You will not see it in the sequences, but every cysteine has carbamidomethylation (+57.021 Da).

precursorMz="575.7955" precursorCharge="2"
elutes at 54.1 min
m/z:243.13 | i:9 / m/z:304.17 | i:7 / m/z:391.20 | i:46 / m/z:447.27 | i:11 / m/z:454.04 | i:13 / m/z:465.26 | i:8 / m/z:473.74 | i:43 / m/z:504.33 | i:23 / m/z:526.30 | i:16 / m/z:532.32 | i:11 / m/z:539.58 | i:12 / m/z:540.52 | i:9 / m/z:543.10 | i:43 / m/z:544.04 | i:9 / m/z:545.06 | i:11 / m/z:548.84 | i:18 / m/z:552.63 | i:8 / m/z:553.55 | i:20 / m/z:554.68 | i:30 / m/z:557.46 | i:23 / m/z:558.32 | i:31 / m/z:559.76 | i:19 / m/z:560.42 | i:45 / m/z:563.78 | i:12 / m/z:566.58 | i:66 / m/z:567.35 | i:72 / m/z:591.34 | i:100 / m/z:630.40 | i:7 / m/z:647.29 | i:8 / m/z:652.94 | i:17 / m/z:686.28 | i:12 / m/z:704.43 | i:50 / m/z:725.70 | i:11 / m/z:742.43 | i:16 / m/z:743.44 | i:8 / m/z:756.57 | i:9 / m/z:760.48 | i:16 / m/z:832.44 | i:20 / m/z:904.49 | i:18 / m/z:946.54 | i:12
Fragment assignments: 304.17 -> y(2) +ER | 391.20 -> y(3) +S | 504.33 -> y(4) +I | 591.34 -> y(5) +S | 704.43 -> y(6) +L | 832.44 -> y(7) +Q | 946.54 -> y(8) +N | 473.74 -> y(8)²⁺ | 447.27 -> b(4) | 560.42 -> b(5) +L | 647.29 -> b(6) +S | 760.48 -> b(7) +I | 630.40 -> b(6)-NH3 | 742.43 -> b(7)-H2O | 532.32 -> a(5) | 566.58 -> prec-H2O²⁺
Proposed peptide: GFNQLSISER
Conf.: almost certain
Theoretical neutral mass: 1149.5778 Da
Explained intensity: 52%
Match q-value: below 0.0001
Source protein: Putative ABC transporter ATP-binding protein SAV2684 (SAV2684, Q99QV7)
Location: 367-376

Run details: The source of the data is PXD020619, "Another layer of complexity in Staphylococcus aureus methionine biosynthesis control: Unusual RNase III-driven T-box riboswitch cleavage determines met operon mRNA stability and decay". The sample analysed here came from Staphylococcus aureus subsp. aureus str. Newman. The sample: strain: Newman; material: cells; medium: chemically defined medium without methionine; treatment: methionine addition after methionine deprivation; dose: 10 mM methionine; time: 60 min after methionine addition; method: Orbitrap Elite, label-free. Digested with trypsin. Fragmentation technique: CID. Fragments were measured at unit resolution, so match them within 0.5 m/z.